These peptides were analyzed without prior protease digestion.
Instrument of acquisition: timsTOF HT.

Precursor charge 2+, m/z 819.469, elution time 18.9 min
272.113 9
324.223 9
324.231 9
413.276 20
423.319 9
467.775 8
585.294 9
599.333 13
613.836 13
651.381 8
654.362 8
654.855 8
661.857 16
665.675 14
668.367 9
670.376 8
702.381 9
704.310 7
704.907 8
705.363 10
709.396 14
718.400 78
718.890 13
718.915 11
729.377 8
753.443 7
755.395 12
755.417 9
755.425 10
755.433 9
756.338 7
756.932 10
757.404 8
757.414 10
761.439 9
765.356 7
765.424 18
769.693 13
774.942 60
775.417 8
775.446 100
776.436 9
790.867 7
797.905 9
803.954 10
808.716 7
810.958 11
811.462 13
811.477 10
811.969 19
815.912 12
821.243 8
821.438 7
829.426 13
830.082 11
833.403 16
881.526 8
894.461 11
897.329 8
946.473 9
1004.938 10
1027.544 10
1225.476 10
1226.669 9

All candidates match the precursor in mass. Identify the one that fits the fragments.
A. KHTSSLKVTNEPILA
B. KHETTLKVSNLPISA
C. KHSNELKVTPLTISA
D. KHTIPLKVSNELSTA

(A)

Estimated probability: 0.99
Fragment annotation: 775.446 is b14++ 13C; 718.400 is b13++; 774.942 is b14++; 413.276 is y4+; 811.969 is precursor-NH3++ 13C2; 765.424 is b7-NH3+; 661.857 is b12++; 709.396 is b13-H2O++; 811.462 is precursor-NH3++ 13C; 810.958 is precursor-NH3++; 757.414 is y7+; 755.417 is y14++; 324.231 is PIL internal; 654.362 is b6+; 881.526 is b8+